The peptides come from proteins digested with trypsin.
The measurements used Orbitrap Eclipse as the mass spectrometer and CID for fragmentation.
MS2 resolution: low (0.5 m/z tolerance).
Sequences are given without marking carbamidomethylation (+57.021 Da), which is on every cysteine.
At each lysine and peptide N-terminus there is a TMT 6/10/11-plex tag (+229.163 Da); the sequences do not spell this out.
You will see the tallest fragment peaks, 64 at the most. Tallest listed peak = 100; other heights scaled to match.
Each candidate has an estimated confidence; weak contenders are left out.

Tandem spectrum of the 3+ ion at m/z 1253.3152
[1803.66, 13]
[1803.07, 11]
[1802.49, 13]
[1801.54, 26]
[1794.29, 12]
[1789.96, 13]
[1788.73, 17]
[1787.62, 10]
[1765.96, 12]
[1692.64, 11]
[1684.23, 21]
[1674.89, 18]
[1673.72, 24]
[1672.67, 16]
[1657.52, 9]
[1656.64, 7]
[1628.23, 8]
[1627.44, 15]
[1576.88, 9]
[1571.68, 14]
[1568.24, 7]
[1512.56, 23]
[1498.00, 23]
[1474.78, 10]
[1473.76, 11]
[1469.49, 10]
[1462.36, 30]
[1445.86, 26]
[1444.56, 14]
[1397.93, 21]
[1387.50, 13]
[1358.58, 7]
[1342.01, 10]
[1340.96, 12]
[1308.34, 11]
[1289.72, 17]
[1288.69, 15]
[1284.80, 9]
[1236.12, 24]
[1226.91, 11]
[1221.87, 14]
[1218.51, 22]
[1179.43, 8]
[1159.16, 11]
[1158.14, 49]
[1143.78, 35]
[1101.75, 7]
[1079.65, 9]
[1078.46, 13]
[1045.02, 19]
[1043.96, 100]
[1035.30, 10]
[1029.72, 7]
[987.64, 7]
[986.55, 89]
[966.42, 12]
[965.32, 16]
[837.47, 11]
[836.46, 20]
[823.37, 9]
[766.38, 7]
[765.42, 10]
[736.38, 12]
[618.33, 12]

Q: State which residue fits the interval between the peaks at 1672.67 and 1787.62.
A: The residue mass of aspartate (D) is 115.03, which matches the gap of 114.95.

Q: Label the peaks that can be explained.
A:
618.33  y4
765.42  y5 +F
836.46  y6 +A
965.32  y7 +E
1288.69  y10 +PLL
1473.76  y12 +AN
1043.96  y17^2
1358.58  y23^2
736.38  b4
823.37  b5 +S
1444.56  b11
1672.67  b13 +ID
1787.62  b14 +D
1340.96  b22^2
1656.64  b28^2
986.55  b6 or y16^2
1078.46  y8 or b17^2
837.47  y6 iso1
966.42  y7 iso1
1474.78  y12 iso1

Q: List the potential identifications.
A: YLTESYGTGQDIDDRIVEANPLLEAFGNAK (99%)

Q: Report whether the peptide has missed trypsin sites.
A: 1, after R15.

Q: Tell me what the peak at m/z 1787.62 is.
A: That's b14 at m/z 1787.62, in other words the first 14 residues (YLTESYGTGQDIDD), charge 1+.

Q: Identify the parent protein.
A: Unconventional myosin-VI (Myo6, Q64331), residues 167 to 196.